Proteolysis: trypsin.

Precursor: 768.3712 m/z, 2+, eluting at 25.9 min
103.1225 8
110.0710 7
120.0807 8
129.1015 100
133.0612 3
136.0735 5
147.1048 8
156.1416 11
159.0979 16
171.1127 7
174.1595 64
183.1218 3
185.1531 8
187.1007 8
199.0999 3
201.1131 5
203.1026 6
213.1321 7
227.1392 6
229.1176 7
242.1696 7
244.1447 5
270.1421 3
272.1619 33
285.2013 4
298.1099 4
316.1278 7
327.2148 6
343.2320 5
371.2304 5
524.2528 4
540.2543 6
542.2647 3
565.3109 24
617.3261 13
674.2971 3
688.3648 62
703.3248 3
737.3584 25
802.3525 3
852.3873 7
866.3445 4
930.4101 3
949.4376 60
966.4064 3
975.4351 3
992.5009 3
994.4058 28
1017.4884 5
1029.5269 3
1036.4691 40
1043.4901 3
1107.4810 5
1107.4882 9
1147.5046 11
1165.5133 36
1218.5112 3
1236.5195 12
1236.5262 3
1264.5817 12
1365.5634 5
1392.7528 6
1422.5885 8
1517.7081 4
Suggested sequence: TGLVESPDGN[Deamidated]GGLYR
Match probability: 98%
Precursor error: +1.0 ppm
Explained intensity: 33%
Fragment matches:
103.1225 8 none
110.0710 7 none
120.0807 8 none
129.1015 100 none
133.0612 3 none
136.0735 5 imm. Y
147.1048 8 none
156.1416 11 none
159.0979 16 none
171.1127 7 none
174.1595 64 none
183.1218 3 none
185.1531 8 none
187.1007 8 none
199.0999 3 none
201.1131 5 none
203.1026 6 none
213.1321 7 none
227.1392 6 none
229.1176 7 none
242.1696 7 none
244.1447 5 none
270.1421 3 none
272.1619 33 b3+
285.2013 4 none
298.1099 4 none
316.1278 7 none
327.2148 6 none
343.2320 5 a4+
371.2304 5 b4+
524.2528 4 none
540.2543 6 none
542.2647 3 none
565.3109 24 y5+
617.3261 13 none
674.2971 3 none
688.3648 62 none
703.3248 3 none
737.3584 25 y7+
802.3525 3 none
852.3873 7 y8+
866.3445 4 none
930.4101 3 none
949.4376 60 y9+
966.4064 3 none
975.4351 3 none
992.5009 3 none
994.4058 28 none
1017.4884 5 none
1029.5269 3 none
1036.4691 40 y10+
1043.4901 3 none
1107.4810 5 none
1107.4882 9 none
1147.5046 11 y11-H2O+
1165.5133 36 y11+
1218.5112 3 none
1236.5195 12 none
1236.5262 3 none
1264.5817 12 y12+
1365.5634 5 none
1392.7528 6 none
1422.5885 8 none
1517.7081 4 none